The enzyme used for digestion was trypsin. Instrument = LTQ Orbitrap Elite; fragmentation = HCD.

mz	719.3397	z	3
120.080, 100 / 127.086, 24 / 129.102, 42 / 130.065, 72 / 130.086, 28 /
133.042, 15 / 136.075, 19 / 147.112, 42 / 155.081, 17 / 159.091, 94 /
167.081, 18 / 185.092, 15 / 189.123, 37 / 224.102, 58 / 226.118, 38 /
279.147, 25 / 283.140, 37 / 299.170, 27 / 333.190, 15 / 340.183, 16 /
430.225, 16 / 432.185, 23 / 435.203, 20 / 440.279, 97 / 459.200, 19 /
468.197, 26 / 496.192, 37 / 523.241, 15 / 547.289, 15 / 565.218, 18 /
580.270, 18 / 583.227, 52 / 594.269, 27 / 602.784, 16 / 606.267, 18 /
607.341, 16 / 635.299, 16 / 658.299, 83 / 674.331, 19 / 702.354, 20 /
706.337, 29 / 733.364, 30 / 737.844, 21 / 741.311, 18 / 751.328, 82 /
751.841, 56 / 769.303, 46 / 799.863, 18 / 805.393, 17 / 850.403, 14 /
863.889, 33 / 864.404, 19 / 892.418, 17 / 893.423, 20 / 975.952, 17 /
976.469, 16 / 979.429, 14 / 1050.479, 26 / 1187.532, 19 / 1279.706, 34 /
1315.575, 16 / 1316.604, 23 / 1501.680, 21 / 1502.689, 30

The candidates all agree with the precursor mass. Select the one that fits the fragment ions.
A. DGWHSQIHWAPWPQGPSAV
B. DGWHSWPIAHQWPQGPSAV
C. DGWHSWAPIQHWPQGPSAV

B fits best. Matching the b and y ions to the spectrum gives 11 for A, 16 for B and 13 for C.

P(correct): 99%
Peak identities: y2 +AV at 189.123; y5 +GPS at 430.225; b4 at 496.192; b5 +S at 583.227; b6 +W at 769.303; b8 +PI at 979.429; b9 +A at 1050.479; b10 +H at 1187.532; b10^2+ at 594.269; b11 +Q at 1315.575; b11^2+ at 658.299; b12 +W at 1501.680; b12^2+ at 751.328; b13^2+ +P at 799.863; b14^2+ +Q at 863.889; b15^2+ +G at 892.418; b5-H2O at 565.218; b17-NH3^2+ at 975.952; a4 at 468.197; a6 at 741.311; int PQG at 283.140; int AHQW at 523.241; immonium W at 159.091; b12 isotope at 1502.689